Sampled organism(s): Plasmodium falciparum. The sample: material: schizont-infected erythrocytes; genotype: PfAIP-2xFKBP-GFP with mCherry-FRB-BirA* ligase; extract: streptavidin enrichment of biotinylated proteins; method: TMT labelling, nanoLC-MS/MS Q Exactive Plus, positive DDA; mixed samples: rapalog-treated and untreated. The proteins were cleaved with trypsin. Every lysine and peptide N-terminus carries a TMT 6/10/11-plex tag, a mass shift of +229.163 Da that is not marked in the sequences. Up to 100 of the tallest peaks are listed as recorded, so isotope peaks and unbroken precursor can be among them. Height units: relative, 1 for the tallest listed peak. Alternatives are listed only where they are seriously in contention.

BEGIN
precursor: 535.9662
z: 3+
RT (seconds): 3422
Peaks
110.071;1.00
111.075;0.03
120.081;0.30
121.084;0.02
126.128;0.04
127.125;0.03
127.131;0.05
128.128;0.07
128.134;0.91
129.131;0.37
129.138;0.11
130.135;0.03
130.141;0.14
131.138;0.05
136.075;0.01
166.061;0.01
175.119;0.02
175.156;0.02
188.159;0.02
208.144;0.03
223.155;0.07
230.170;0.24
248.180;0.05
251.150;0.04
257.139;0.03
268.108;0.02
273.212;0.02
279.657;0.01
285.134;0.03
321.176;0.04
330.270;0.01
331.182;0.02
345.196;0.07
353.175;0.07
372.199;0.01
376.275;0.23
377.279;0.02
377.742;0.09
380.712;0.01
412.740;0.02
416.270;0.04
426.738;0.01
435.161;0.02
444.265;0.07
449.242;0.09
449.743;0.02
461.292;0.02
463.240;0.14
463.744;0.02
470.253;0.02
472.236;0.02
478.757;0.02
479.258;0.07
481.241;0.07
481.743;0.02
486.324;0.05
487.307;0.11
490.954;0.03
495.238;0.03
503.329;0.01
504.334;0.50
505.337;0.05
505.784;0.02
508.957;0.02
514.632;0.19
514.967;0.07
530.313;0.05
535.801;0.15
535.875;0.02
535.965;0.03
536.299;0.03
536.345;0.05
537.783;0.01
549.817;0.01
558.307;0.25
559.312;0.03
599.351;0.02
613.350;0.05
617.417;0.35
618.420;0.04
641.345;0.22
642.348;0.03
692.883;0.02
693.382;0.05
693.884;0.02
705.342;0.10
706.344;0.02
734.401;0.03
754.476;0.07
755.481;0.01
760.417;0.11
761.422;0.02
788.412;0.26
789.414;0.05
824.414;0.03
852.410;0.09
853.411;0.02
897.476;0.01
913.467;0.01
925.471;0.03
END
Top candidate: DVNM[Oxidation]FHIQK [very high]
PTMs: oxidation on M4 | Formula: C66[13C]8H118N16[15N]2O19S | Theoretical neutral mass: 1604.8750 Da | Precursor error: +1.1 ppm | Matched intensity: 81% | Backbone bonds with an ion: 8 of 8 | Protein match: K Homology domain-containing protein (PF3D7_1359600, A0A5K1K8U0) | Taxon: Plasmodium falciparum | Order taken from the database: none
Peaks accounted for: 376.275 -> y1, 504.334 -> y2, 617.417 -> y3, 754.476 -> y4, 377.742 -> y4^2, 345.196 -> b1, 444.265 -> b2, 558.307 -> b3, 705.342 -> b4, 852.410 -> b5, 495.238 -> b6^2, 486.324 -> y2-H2O, 487.307 -> y2-NH3, 641.345 -> b4-CH4SO, 788.412 -> b5-CH4SO, 925.471 -> b6-CH4SO, 416.270 -> a2, 530.313 -> a3, 824.414 -> a5, 514.632 -> parent-CH4SO^3, 535.965 -> parent^3, 223.155 -> int. HI-CO, 251.150 -> int. HI, 257.139 -> int. FH-CO, 285.134 -> int. FH, 110.071 -> imm H, 120.081 -> imm F, 230.170 -> whole tag, 126.128 -> reporter ion, 127.125 -> reporter ion, 127.131 -> reporter ion, 128.128 -> reporter ion, 128.134 -> reporter ion, 129.131 -> reporter ion, 129.138 -> reporter ion, 130.135 -> reporter ion, 130.141 -> reporter ion, 131.138 -> reporter ion, 111.075 -> imm H 13C, 121.084 -> imm F 13C, 377.279 -> y1 13C, 505.337 -> y2 13C, 514.967 -> parent-CH4SO^3 13C, 536.299 -> parent^3 13C, 559.312 -> b3 13C, 618.420 -> y3 13C, 642.348 -> b4-CH4SO 13C, 706.344 -> b4 13C, 755.481 -> y4 13C, 789.414 -> b5-CH4SO 13C, 853.411 -> b5 13C